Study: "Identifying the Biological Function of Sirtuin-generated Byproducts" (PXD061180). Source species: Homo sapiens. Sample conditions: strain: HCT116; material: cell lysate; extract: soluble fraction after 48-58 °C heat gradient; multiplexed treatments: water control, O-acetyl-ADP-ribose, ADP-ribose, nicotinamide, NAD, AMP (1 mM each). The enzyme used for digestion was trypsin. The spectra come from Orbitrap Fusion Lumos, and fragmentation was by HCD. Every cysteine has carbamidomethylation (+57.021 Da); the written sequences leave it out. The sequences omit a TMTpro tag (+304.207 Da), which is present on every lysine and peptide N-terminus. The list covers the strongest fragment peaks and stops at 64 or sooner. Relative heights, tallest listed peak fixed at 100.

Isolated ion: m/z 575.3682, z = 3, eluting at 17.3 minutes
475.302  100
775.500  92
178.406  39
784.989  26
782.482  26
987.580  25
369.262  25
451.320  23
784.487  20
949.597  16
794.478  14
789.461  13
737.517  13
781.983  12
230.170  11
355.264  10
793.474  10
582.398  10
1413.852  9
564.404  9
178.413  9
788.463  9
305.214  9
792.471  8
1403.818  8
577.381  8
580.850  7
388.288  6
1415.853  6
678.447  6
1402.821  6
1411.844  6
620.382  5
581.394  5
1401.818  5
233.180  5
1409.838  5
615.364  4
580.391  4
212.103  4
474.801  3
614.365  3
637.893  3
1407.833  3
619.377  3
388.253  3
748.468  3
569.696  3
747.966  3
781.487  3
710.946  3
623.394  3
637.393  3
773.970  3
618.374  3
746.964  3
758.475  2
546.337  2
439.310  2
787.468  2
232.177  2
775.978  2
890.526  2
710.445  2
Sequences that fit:
* KPDPNIK (0.99)
Molecular formula: C60[13C]21H137N13[15N]6O20
Precursor mass error: +0.8 ppm
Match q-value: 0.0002
From protein: Cytoplasmic dynein 1 light intermediate chain 2 (DYNC1LI2, O43237)
Species: Homo sapiens
Observed mass: 1723.083 Da
Order not fixed by the main ion series: none
Assignments: 212.103 PN internal; 305.214 tag ion; 369.262 b1^2+; 388.253 y4^2+; 451.320 y1; 475.302 b3^2+; 564.404 y2; 569.696 precursor-NH3^3+; 580.850 b5^2+; 637.393 b6^2+; 637.893 b6^2+ M+1; 678.447 y3; 737.517 b1; 758.475 y4-NH3; 775.500 y4; 890.526 y5; 949.597 b3; 987.580 y6